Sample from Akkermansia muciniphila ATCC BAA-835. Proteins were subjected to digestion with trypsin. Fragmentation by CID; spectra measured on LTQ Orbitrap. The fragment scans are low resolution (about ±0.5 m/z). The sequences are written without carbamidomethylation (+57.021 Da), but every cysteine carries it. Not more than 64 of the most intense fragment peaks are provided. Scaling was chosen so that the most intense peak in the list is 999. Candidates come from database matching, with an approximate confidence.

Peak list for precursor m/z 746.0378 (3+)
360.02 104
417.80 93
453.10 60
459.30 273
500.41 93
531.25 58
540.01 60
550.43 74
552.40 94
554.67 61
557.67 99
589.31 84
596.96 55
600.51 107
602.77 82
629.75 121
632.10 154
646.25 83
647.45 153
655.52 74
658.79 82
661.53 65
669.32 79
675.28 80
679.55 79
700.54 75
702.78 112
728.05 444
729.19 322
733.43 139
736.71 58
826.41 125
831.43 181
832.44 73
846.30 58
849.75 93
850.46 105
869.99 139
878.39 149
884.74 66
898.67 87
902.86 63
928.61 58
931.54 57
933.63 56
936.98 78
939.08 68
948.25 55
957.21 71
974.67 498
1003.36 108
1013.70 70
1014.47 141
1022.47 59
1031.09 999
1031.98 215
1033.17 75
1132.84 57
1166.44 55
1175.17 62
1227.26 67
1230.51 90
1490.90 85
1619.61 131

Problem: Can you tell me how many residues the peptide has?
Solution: It contains 19 residues.

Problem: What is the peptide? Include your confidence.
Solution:
1. ELVDEFVTVTNNEVCQAIR (99%)

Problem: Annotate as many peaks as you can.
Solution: 552.40 [y9^2+]; 602.77 [y10^2+]; 647.45 [y5]; 702.78 [y12^2+]; 733.43 [b6]; 826.41 [y14^2+]; 933.63 [b8]; 939.08 [y16-H2O^2+]; 948.25 [y16^2+]; 974.67 [b17^2+]; 1014.47 [b9-H2O]; 1022.47 [b18-H2O^2+]; 1031.09 [b18^2+]; 1490.90 [b13]

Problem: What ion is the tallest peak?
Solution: The peak at m/z 1031.09 is assigned to b18^2+, which represents the first 18 residues (ELVDEFVTVTNNEVCQAI), charge 2+.

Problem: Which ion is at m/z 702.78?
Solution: The ion y12^2+ gives the peak at m/z 702.78; it corresponds to the last 12 residues (TVTNNEVCQAIR), charge 2+.

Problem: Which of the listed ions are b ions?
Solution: b6, b8, b13, b17 and b18.